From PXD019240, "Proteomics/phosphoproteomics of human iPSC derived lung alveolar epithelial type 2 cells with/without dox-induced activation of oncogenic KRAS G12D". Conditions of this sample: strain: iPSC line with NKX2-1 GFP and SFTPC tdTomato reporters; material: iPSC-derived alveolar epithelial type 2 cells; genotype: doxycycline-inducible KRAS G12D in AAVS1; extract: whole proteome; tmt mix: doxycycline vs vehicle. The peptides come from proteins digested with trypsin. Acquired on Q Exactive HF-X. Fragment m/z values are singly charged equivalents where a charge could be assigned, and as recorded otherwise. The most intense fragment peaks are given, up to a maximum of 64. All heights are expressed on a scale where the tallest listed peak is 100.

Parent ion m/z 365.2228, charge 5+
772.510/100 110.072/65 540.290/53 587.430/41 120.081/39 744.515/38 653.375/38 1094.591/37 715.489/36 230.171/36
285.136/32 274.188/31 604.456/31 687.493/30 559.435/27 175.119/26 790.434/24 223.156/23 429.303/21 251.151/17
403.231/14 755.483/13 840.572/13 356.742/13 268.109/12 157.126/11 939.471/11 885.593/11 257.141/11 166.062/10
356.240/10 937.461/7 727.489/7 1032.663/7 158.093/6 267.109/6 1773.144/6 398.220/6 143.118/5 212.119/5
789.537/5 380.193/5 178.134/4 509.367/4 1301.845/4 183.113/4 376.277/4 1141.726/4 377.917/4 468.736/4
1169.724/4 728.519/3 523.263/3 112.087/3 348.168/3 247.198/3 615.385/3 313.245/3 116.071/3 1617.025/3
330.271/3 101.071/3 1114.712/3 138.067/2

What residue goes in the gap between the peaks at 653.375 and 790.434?
The spacing of 137.059 matches histidine (H), whose residue mass is 137.059.

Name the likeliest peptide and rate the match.
#1 (tmt)-K(tmt)QGIFHIHEVR	confident, 99%

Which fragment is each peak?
{"immonium Q": 101.071, "immonium H": 110.072, "immonium R-NH3": 112.087, "immonium F": 120.081, "y1-NH3": 158.093, "y1": 175.119, "internal HI-CO": 223.156, "intact tag": 230.171, "internal HI": 251.151, "internal FH-CO": 257.141, "internal HE": 267.109, "y2": 274.188, "internal FH": 285.136, "internal IHE": 380.193, "internal IFH": 398.220, "y3": 403.231, "y4-NH3": 523.263, "y4": 540.290, "a1": 559.435, "b1": 587.430, "y5": 653.375, "a2": 687.493, "b2": 715.489, "a3": 744.515, "b3-NH3": 755.483, "b3": 772.510, "y6": 790.434, "b4": 885.593, "b5": 1032.663, "a6": 1141.726, "b6": 1169.724}

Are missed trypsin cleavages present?
1: after K1.

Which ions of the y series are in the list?
y1, y2, y3, y4, y5 and y6.

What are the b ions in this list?
b1, b2, b3, b4, b5 and b6.

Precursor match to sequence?
Using the theoretical m/z of 365.2229, one obtains an error of -0.2 ppm.